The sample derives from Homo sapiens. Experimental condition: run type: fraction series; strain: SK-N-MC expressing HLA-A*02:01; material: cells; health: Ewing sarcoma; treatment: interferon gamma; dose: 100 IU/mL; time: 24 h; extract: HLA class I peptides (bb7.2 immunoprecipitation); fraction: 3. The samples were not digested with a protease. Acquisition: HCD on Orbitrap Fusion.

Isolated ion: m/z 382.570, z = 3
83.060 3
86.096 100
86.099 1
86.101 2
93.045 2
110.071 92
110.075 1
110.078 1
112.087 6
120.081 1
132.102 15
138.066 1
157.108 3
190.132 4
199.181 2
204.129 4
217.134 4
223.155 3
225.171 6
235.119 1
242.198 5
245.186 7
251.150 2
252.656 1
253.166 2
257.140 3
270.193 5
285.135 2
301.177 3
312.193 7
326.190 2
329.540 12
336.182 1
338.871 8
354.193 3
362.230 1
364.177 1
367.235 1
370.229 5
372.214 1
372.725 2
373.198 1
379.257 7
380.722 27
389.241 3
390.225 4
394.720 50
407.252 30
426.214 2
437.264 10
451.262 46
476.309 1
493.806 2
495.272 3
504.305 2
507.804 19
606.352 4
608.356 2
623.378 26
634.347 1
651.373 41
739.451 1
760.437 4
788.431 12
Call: RIHPFHILI - secure, 99%
Modifications: none
Calculated mass: 1144.6869 Da
Cleavages seen: 7 of 8
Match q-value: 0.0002
From protein: RNA-binding protein RO60 (RO60, P10155)
Residues whose order the peaks leave open: R1-I2
Peak labels:
86.096 → Imm-L/I
110.071 → Imm-H
394.720 → b6^2
451.262 → b7^2
651.373 → b5
407.252 → b3
623.378 → a5
507.804 → b8^2
132.102 → y1
788.431 → b6
245.186 → y2
379.257 → a3
112.087 → Imm-R-NH3
242.198 → a2
370.229 → y6^2
270.193 → b2
760.437 → a6
204.129 → b3^2
390.225 → b3-NH3
389.241 → b3-H2O
495.272 → IHPF internal
257.140 → FH-CO internal
223.155 → IH-CO internal
253.166 → b2-NH3
504.305 → b4
285.135 → FH internal
608.356 → PFHIL internal
326.190 → b5^2
251.150 → IH internal
476.309 → a4
120.081 → Imm-F
235.119 → HP internal
739.451 → y6
252.656 → b4^2
634.347 → b5-NH3